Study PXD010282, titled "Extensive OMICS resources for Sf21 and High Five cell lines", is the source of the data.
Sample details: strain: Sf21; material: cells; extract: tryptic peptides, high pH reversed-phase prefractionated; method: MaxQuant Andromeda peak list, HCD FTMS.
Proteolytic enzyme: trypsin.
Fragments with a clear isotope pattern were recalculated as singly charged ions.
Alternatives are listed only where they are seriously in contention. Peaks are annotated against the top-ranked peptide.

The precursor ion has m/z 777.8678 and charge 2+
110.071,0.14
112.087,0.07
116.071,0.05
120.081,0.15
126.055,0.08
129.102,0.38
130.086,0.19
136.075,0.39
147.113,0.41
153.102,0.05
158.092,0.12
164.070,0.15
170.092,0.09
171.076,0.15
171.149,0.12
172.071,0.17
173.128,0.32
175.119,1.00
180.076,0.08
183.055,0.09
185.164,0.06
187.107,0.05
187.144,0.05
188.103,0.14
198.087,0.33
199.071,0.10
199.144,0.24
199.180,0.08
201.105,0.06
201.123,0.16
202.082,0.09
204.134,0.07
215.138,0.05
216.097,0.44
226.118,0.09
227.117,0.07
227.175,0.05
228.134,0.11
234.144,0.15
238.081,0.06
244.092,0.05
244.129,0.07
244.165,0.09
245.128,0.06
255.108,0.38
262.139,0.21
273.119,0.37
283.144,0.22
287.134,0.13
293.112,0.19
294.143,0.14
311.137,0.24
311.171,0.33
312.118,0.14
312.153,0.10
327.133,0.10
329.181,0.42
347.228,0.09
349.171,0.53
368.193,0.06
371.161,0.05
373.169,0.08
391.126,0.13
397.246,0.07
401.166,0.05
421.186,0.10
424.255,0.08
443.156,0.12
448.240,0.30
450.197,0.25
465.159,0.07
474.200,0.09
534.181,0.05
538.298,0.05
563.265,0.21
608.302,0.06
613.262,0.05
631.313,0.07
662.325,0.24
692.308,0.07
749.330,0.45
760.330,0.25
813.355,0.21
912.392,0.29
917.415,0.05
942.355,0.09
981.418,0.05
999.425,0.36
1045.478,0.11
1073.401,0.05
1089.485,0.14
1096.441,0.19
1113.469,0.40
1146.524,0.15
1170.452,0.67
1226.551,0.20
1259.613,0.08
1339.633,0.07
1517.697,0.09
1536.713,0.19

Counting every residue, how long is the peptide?
Number of residues: 14.

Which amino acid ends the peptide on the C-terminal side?
Lysine [K].

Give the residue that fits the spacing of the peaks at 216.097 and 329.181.
The gap equals 113.084 and corresponds to leucine or isoleucine (L/I), which has a residue mass of 113.084.

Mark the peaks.
147.113 -> y1, 262.139 -> y2, 349.171 -> y3, 448.240 -> y4, 563.265 -> y5, 692.308 -> y6, 749.330 -> y7, 912.392 -> y8, 999.425 -> y9, 1113.469 -> y10, 1226.551 -> y11, 1339.633 -> y12, 216.097 -> b2, 329.181 -> b3, 129.102 -> y1-H2O, 130.086 -> y1-NH3, 244.129 -> y2-H2O, 981.418 -> y9-H2O, 1096.441 -> y10-NH3, 198.087 -> b2-H2O, 199.071 -> b2-NH3, 311.171 -> b3-H2O, 312.153 -> b3-NH3, 424.255 -> b4-H2O, 538.298 -> b5-H2O, 1089.485 -> b10-H2O, 188.103 -> a2, 401.166 -> GEDV internal, 465.159 -> YGED internal, 136.075 -> imm. Y

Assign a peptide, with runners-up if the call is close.
QSLLNSYGEDVSDK (confident)